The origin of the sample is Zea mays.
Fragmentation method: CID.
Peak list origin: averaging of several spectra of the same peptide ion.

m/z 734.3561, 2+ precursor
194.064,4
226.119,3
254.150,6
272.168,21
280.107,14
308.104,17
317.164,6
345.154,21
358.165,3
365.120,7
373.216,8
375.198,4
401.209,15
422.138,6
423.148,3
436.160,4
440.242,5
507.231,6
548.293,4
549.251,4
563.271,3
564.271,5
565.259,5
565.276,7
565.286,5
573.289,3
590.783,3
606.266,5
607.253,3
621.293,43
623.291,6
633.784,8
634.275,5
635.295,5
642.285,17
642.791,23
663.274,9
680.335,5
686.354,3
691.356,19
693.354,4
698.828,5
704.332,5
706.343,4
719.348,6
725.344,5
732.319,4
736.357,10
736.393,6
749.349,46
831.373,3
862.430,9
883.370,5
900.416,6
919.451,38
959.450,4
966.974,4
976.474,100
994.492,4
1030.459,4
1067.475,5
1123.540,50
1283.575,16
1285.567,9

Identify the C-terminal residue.
R, that is, arginine.

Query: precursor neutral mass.
Evaluating 2 × (m/z − 1.00728) gives 1466.698 Da.

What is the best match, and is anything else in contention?
AIC[Carbamidomethyl]FGGLQGYEPR, 0.99

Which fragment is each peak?
y2 at 272.168 | y3 at 401.209 | y4 at 564.271 | y5 at 621.293 | y6 at 749.349 | y7 at 862.430 | y8 at 919.451 | y9 at 976.474 | y10 at 1123.540 | y11 at 1283.575 | y11^2 at 642.285 | y12^2 at 698.828 | b3 at 345.154 | b6 at 606.266 | b7 at 719.348 | b10 at 1067.475 | y6-NH3 at 732.319 | y9-NH3 at 959.450 | a3 at 317.164 | a7 at 691.356 | parent-H2O^2 at 725.344 | C[Carbamidomethyl]F-CO internal at 280.107 | C[Carbamidomethyl]F internal at 308.104 | C[Carbamidomethyl]FG internal at 365.120 | FGGL internal at 375.198 | C[Carbamidomethyl]FGG internal at 422.138 | C[Carbamidomethyl]FGG internal 13C at 423.148 | y11^2 13C at 642.791